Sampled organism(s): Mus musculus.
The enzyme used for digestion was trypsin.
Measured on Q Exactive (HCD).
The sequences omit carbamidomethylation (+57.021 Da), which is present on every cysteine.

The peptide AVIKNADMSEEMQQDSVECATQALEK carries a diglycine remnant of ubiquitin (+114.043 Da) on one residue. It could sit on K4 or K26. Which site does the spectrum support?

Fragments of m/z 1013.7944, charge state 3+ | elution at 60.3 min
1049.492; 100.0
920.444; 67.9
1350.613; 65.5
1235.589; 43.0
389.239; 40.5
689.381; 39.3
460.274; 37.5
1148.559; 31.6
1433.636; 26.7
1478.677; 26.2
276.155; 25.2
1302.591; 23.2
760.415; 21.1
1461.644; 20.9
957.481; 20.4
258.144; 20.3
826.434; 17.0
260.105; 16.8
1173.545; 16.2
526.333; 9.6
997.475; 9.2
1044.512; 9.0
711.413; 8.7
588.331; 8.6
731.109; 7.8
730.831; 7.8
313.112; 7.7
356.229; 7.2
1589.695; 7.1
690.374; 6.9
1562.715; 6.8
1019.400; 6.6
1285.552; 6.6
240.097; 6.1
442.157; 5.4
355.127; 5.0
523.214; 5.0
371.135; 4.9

The site is K4: AVIK[GG]NADMSEEMQQDSVECATQALEK. Evidence: y8+ at 920.444, y9+ at 1049.492 and y12+ at 1350.613. Fits K4. Does not fit K26.

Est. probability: 0.99
Explained peaks:
258.14	y2-H2O+
260.11	int MQ
276.16	y2+
356.23	int IK[GG]
389.24	y3+
460.27	y4+
526.33	b4+
588.33	y5+
689.38	y6+
711.41	b6+
730.83	y13-H2O++
760.42	y7+
826.43	b7+
920.44	y8+
957.48	b8+
1044.51	b9+
1049.49	y9+
1148.56	y10+
1173.55	b10+
1235.59	y11+
1302.59	b11+
1350.61	y12+
1433.64	b12+
1461.64	y13-NH3+
1478.68	y13+
1589.70	y14-NH3+